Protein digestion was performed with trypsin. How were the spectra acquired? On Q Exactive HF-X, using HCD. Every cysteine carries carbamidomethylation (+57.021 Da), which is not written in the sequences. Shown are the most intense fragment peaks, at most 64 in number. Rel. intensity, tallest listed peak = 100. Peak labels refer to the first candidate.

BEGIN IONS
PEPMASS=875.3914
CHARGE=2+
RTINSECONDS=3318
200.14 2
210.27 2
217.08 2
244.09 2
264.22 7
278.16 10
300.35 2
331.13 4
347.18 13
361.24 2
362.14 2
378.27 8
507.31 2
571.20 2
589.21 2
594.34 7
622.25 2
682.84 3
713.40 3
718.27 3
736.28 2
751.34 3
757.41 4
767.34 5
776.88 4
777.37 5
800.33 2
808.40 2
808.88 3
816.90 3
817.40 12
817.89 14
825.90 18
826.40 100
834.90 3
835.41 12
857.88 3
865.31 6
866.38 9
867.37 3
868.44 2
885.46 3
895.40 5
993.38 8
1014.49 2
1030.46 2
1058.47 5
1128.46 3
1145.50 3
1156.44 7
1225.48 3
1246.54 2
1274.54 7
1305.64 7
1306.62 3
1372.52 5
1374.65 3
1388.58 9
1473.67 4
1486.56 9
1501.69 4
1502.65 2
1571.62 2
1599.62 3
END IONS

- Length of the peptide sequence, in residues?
  Residues: 14.

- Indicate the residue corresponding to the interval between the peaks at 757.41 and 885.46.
  The difference is 128.05, which corresponds to glutamine (Q), residue mass 128.06.

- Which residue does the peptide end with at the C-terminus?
  K, lysine.

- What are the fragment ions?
  264.22 [y2 +IK[+4.0251]], 378.27 [y3 +N], 507.31 [y4 +E], 594.34 [y5 +S], 757.41 [y6 +Y], 885.46 [y7 +Q], 1014.49 [y8 +E], 1305.64 [y11 +GSF], 278.16 [b2 +R[+6.0201]D], 589.21 [b5 +S[+79.9663]GS], 736.28 [b6 +F], 865.31 [b7 +E], 993.38 [b8 +Q], 1156.44 [b9 +Y], 622.25 [b10 2+ +S], 1372.52 [b11 +E], 1486.56 [b12 +N], 800.33 [b13 2+ +I], 361.24 [y3-NH3], 868.44 [y7-NH3], 1374.65 [y12-H3PO4], 347.18 [b3-H3PO4], 571.20 [b5-H2O], 718.27 [b6-H2O], 767.34 [b7-H3PO4], 895.40 [b8-H3PO4], 1058.47 [b9-H3PO4], 1145.50 [b10-H3PO4], 1274.54 [b11-H3PO4], 1388.58 [b12-H3PO4], 751.34 [b13-H3PO4 2+], 826.40 [precursor-H3PO4 2+], 866.38 [precursor-H2O 2+], 217.08 [int. SE], 244.09 [int. EN], 331.13 [int. SEN]

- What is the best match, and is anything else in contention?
  R[+6.0201]DS[+79.9663]GSFEQYSENIK[+4.0251] (high)